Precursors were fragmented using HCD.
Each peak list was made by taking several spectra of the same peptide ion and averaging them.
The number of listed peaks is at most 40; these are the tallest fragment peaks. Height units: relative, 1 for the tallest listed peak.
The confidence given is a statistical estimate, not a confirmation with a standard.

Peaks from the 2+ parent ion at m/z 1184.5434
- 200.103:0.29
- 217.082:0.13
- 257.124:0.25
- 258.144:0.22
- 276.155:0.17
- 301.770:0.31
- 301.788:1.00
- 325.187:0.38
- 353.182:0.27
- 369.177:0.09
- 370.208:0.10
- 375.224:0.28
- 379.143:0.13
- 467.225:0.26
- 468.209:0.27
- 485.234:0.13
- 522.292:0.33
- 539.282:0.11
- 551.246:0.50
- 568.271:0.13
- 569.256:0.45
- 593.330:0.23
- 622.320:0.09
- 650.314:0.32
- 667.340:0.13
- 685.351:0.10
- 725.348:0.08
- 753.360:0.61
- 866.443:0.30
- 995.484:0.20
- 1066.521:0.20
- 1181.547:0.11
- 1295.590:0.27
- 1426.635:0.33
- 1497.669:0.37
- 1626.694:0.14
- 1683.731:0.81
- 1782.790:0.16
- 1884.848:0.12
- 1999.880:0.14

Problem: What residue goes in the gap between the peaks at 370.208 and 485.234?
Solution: Gap: 115.026 | Match: aspartate (D) | Residue mass: 115.027

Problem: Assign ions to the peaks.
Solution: 276.155 (y2), 375.224 (y3), 522.292 (y4), 593.330 (y5), 753.360 (y6), 866.443 (y7), 995.484 (y8), 1066.521 (y9), 1181.547 (y10), 1295.590 (y11), 1426.635 (y12), 1497.669 (y13), 1683.731 (y15), 1782.790 (y16), 200.103 (b2), 257.124 (b3), 370.208 (b4), 485.234 (b5), 685.351 (b7), 258.144 (y2-H2O), 353.182 (b4-NH3), 467.225 (b5-H2O), 468.209 (b5-NH3), 568.271 (b6-H2O), 569.256 (b6-NH3), 667.340 (b7-H2O), 725.348 (b8-NH3), 217.082 (int(DT)), 379.143 (int(C[Carbamidomethyl]AF))

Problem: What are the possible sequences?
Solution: QAGLDTVGEAMNDAEIC[Carbamidomethyl]AFVEK
How sure: very strong

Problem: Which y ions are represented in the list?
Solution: y2, y3, y4, y5, y6, y7, y8, y9, y10, y11, y12, y13, y15 and y16.

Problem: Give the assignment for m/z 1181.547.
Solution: m/z 1181.547 is labelled y10, which refers to the last 10 residues (DAEICAFVEK), charge 1+.

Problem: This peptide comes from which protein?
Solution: Altronate oxidoreductase (uxaB, P0A6L7), residues 298 to 319.